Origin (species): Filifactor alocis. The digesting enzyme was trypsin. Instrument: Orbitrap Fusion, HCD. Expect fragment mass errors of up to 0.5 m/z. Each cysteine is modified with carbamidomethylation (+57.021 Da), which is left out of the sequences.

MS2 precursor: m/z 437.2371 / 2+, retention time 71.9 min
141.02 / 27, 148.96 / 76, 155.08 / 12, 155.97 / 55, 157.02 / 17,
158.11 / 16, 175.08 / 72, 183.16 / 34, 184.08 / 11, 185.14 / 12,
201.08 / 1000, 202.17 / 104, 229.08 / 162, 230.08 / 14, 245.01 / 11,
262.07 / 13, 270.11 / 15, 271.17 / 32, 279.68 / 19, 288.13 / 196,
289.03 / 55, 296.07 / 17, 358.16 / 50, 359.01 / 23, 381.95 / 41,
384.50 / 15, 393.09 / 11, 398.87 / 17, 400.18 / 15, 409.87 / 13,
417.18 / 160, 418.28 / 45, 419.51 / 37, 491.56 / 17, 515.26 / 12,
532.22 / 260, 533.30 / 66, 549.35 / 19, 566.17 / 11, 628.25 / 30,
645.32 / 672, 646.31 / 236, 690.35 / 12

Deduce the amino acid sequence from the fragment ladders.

From precursor m/z 437.2371 and charge 2+, the neutral mass comes to 872.460 Da.

y ladder, starting at 19.018 for water plus a proton, read from the C-terminus:
y1 175.08: +156.06 = R
y2 288.13: +113.05 = L/I
y3 417.18: +129.05 = E
y4 532.22: +115.04 = D
y5 645.32: +113.10 = L/I
Remaining mass between the last y ion and MH+: 228.15 = maybe D + L/I, or E + V, or M + P, or N + N; order not shown

Partial sequence: [gap 228.15]LDELR. L stands for leucine or isoleucine, which have the same mass.

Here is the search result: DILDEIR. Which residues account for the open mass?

DI weighs 228.111, for the gap of 228.15.
Peptide mass: 872.460 Da (calculated).

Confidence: confident
Ion assignments: a2 = 201.08; y5 = 645.32; y4 = 532.22; y5 isotope = 646.31; y2 = 288.13; b2 = 229.08; y3 = 417.18; y1 = 175.08; y4 isotope = 533.30; y3 isotope = 418.28; y2-NH3 = 271.17; y5-NH3 = 628.25